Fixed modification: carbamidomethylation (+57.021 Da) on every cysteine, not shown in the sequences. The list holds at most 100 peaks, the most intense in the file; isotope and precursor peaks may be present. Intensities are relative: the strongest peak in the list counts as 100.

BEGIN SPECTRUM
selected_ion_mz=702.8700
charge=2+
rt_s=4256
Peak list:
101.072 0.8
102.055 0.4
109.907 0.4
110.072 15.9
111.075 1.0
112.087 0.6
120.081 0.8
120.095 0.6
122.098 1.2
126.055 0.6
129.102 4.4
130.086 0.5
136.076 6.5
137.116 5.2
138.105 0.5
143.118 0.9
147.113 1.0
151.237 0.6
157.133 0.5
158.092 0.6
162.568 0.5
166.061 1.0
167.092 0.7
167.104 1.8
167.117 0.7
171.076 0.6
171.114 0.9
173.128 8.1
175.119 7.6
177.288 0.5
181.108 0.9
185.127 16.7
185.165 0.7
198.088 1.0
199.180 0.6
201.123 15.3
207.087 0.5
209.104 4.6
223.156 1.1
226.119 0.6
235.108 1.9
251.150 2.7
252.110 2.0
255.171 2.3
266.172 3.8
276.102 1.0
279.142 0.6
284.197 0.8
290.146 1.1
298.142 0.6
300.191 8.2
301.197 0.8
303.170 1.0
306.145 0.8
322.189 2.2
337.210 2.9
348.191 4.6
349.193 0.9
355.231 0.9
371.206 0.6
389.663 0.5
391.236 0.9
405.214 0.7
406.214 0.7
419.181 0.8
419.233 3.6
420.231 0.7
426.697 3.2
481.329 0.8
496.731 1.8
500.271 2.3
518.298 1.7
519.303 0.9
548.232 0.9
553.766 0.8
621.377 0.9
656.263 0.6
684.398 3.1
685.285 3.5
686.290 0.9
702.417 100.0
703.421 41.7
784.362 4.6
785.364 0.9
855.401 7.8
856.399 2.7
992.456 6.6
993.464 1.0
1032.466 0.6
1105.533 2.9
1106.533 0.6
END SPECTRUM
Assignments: 175.12 = y1 | 290.15 = y2 | 419.18 = y3 | 548.23 = y4 | 685.29 = y5 | 784.36 = y6 | 855.40 = y7 | 992.46 = y8 | 496.73 = y8++ | 1105.53 = y9 | 201.12 = b2 | 300.19 = b3 | 621.38 = b6 | 158.09 = y1-NH3 | 173.13 = a2 | 143.12 = internal AV-CO | 171.11 = internal AV | 181.11 = internal HA-CO | 209.10 = internal HA | 223.16 = internal IH-CO | 251.15 = internal IH | 322.19 = internal IHA | 102.06 = Imm-E | 110.07 = Imm-H | 112.09 = Imm-R-NH3 | 111.08 = Imm-H M+1 | 301.20 = b3 M+1 | 686.29 = y5 M+1 | 785.36 = y6 M+1 | 856.40 = y7 M+1 | 993.46 = y8 M+1 | 1106.53 = y9 M+1
Peptide: SLVIHAVHEEDR
Conf.: 99%
Could also be: none in contention
Elemental formula: C60H97N19O20
Precursor mass error: +6.9 ppm
Cleavages seen: 10 of 11
Neutral mass: 1403.725 Da
Order not fixed by the main ion series: S1-L2

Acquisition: Species of origin: Homo sapiens. Sample conditions: material: eutopic endometrial stromal cells; method: SILAC spike-in standard, Q Exactive LC-MS/MS. For these spectra the fragmentation method was HCD.